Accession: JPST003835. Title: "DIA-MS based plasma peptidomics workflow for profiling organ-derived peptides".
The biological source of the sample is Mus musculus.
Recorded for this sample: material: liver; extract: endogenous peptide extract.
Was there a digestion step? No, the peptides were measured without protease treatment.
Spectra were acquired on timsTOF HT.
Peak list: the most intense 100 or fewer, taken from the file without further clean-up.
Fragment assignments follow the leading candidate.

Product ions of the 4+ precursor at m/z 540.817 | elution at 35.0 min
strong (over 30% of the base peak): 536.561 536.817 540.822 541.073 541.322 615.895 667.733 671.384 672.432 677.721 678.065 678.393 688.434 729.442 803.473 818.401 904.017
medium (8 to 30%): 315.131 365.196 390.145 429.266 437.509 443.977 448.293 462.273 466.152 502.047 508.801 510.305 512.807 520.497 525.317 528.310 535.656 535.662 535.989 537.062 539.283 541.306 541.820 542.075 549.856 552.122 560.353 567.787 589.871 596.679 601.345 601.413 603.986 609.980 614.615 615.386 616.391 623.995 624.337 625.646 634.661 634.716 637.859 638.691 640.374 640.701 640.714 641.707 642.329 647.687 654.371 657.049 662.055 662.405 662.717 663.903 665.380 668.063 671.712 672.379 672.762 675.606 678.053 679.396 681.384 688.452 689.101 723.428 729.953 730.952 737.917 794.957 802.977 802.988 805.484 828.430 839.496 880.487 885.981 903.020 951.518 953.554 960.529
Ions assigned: 818.40 b7, 536.56 p-NH3++++, 536.82 p-NH3++++ 13C, 688.43 y6, 729.44 y13++, 803.47 y14++ 13C, 678.07 y18+++, 678.39 y18+++ 13C, 640.71 y17+++ 13C, 640.37 y17+++, 615.39 y11++, 315.13 internal NEA, 802.98 y14++, 903.02 y16++, 535.66 y14+++, 448.29 y12+++, 951.52 y17-NH3++, 601.41 y5, 535.99 y14+++ 13C
Match: KINEAFDLLRSGKSIRTVL (prob. 99%)
Formula: C96H166N28O28; Monoisotopic mass: 2159.2426 Da; Matched intensity: 26%; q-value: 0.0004; Protein match: Alcohol dehydrogenase 1 (Adh1, P00329); Position in protein: 355-373; Organism: Mus musculus; Order not fixed by the main ion series: E4-A5, L9-K13, I15-L19